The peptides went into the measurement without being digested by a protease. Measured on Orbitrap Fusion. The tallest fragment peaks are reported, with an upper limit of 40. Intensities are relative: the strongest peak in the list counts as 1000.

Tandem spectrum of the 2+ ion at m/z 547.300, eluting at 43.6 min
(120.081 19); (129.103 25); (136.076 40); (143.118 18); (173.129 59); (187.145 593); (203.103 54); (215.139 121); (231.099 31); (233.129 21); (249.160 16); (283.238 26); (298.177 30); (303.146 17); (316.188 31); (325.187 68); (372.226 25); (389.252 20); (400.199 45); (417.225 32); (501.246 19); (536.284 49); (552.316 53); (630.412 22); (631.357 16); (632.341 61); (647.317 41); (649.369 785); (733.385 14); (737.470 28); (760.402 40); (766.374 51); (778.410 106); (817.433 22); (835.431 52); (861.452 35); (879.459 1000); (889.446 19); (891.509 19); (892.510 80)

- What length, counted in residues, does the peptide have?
  The peptide has 9 residues.

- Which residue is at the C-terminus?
  L/I = leucine or isoleucine.

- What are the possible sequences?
  1. TITEPYRTL, probability 99%

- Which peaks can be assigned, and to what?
  136.076 (Y immonium); 187.145 (a2); 203.103 (int. TE-28); 215.139 (b2); 231.099 (int. TE); 298.177 (b3-18); 316.188 (b3); 325.187 (y5(2+)); 372.226 (y3-17); 389.252 (y3); 417.225 (int. PYR); 552.316 (y4); 631.357 (y5-18); 632.341 (y5-17); 649.369 (y5); 760.402 (y6-18); 778.410 (y6); 861.452 (b7); 879.459 (y7)